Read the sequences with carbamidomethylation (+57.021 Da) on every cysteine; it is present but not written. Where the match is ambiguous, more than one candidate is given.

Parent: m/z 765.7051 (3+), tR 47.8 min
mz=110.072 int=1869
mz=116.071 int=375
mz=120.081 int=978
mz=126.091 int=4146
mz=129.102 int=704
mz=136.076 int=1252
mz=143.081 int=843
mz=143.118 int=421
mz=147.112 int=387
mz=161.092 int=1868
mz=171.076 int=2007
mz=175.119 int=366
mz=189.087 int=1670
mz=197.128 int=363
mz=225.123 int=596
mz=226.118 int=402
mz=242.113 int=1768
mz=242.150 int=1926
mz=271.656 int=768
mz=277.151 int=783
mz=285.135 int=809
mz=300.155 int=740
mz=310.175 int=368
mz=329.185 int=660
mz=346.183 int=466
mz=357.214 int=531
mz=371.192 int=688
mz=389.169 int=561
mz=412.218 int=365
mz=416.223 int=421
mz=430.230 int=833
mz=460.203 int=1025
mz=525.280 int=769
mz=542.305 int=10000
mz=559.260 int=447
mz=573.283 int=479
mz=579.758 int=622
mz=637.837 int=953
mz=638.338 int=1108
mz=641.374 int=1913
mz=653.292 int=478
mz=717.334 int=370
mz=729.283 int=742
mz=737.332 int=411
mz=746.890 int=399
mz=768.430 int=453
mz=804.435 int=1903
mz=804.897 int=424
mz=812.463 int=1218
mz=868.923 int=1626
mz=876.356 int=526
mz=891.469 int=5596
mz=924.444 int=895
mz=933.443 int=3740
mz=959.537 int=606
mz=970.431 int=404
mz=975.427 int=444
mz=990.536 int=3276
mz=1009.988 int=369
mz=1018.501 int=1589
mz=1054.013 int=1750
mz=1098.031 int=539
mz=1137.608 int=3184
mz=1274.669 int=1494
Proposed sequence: TSAK(ac)EEDAFHFVSYVPVNGR (99%)
Precursor error: -1.4 ppm; Explained intensity: 83%; Backbone bonds with an ion: 14 of 19; Source protein: Ubiquitin carboxyl-terminal hydrolase isozyme L5 (UCHL5, Q9Y5K5); Taxon: Homo sapiens; Observed mass: 2294.093 Da; Order not fixed by the main ion series: T1-S2, E6-D7, A8-F9, P16-V17, N18-G19
Identified fragments:
mz=110.072 int=1869 "immonium H"
mz=116.071 int=375 "?"
mz=120.081 int=978 "immonium F"
mz=126.091 int=4146 "immonium K(ac)-NH3"
mz=129.102 int=704 "?"
mz=136.076 int=1252 "immonium Y"
mz=143.081 int=843 "?"
mz=143.118 int=421 "immonium K(ac)"
mz=147.112 int=387 "?"
mz=161.092 int=1868 "a2"
mz=171.076 int=2007 "b2-H2O"
mz=175.119 int=366 "y1"
mz=189.087 int=1670 "b2"
mz=197.128 int=363 "int(VP)"
mz=225.123 int=596 "?"
mz=226.118 int=402 "?"
mz=242.113 int=1768 "b3-H2O"
mz=242.150 int=1926 "int(AK(ac))"
mz=271.656 int=768 "y5++"
mz=277.151 int=783 "?"
mz=285.135 int=809 "int(FH)"
mz=300.155 int=740 "int(K(ac)E)"
mz=310.175 int=368 "?"
mz=329.185 int=660 "int(SAK(ac))"
mz=346.183 int=466 "y3"
mz=357.214 int=531 "?"
mz=371.192 int=688 "int(AK(ac)E)"
mz=389.169 int=561 "?"
mz=412.218 int=365 "b4-H2O"
mz=416.223 int=421 "?"
mz=430.230 int=833 "b4"
mz=460.203 int=1025 "?"
mz=525.280 int=769 "y5-NH3"
mz=542.305 int=10000 "y5"
mz=559.260 int=447 "?"
mz=573.283 int=479 "?"
mz=579.758 int=622 "b10++"
mz=637.837 int=953 "y11++"
mz=638.338 int=1108 "y11++ M+1"
mz=641.374 int=1913 "y6"
mz=653.292 int=478 "b11++"
mz=717.334 int=370 "?"
mz=729.283 int=742 "?"
mz=737.332 int=411 "b13-H2O++"
mz=746.890 int=399 "y13++"
mz=768.430 int=453 "?"
mz=804.435 int=1903 "y7"
mz=804.897 int=424 "?"
mz=812.463 int=1218 "?"
mz=868.923 int=1626 "y15++"
mz=876.356 int=526 "?"
mz=891.469 int=5596 "y8"
mz=924.444 int=895 "y16-H2O++"
mz=933.443 int=3740 "y16++"
mz=959.537 int=606 "?"
mz=970.431 int=404 "?"
mz=975.427 int=444 "?"
mz=990.536 int=3276 "y9"
mz=1009.988 int=369 "y17-NH3++"
mz=1018.501 int=1589 "y17++"
mz=1054.013 int=1750 "y18++"
mz=1098.031 int=539 "?"
mz=1137.608 int=3184 "y10"
mz=1274.669 int=1494 "y11"

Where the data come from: Species of origin: Homo sapiens. Protease used: trypsin. Fragmented using HCD.